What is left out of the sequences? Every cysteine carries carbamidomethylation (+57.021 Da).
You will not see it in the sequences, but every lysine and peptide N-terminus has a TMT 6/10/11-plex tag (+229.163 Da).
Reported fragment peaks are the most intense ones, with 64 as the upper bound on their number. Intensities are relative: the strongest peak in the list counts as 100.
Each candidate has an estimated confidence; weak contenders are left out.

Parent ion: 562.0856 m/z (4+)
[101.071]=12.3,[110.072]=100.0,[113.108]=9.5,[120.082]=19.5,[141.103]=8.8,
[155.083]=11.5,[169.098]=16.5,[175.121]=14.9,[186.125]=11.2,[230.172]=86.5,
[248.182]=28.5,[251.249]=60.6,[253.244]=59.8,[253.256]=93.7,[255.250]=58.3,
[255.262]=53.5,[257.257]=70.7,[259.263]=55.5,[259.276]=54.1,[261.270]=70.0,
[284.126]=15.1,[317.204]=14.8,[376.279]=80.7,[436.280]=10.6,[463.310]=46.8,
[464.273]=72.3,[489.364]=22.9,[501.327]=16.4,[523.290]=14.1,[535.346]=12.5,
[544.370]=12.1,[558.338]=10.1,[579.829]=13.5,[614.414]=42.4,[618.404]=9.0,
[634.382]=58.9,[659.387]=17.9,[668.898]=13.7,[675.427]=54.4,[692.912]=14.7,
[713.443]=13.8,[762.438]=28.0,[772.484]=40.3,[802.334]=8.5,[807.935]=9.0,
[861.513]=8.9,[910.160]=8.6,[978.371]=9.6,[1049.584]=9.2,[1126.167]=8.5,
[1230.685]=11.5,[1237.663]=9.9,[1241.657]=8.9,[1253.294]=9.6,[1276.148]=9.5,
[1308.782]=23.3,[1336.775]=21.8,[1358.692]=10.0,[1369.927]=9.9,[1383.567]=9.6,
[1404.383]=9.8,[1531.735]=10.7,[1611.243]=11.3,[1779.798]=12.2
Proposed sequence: unassigned
Measured neutral mass: 2244.313 Da

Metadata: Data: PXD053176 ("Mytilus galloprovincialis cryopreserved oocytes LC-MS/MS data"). The sample is from Mytilus galloprovincialis. Conditions of this sample: material: oocytes; multiplexed conditions: seawater control, DMSO 1.5 M, ethylene glycol 1.5 M, each cryoprotectant with flash freezing or monitored slow freezing; fraction: 8. Proteolysis was carried out with trypsin. Measurements were performed with LTQ Orbitrap Elite as the instrument.